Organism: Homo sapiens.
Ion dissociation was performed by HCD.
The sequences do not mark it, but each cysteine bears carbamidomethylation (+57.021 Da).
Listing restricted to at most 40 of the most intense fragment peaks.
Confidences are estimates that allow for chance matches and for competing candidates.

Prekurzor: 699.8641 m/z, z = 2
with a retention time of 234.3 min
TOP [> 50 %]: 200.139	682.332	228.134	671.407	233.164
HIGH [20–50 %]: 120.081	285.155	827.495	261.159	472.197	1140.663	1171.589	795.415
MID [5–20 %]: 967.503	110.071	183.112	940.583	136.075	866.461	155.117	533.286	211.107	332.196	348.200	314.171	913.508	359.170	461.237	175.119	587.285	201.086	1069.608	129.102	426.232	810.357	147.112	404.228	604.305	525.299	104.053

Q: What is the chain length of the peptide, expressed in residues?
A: Peptide length = 13 residues.

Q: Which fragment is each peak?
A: 472.20 y4 | 682.33 y6 +PL | 795.42 y7 +I | 866.46 y8 +A | 967.50 y9 +T | 1171.59 y11 +GF | 228.13 b2 +NL | 285.16 b3 +G | 604.31 b6 +FTA | 211.11 b2-NH3 | 587.29 b6-NH3 | 200.14 a2 | 348.20 internal PLH | 533.29 internal PLHGQ | 104.05 imm(M) | 110.07 imm(H) | 120.08 imm(F)

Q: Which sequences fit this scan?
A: NLGFTAIPLHGQM (secure, 99%)

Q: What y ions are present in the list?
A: y4, y6, y7, y8, y9 and y11.

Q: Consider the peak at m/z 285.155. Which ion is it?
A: At m/z 285.155: b3, corresponding to the first 3 residues (NLG), charge 1+.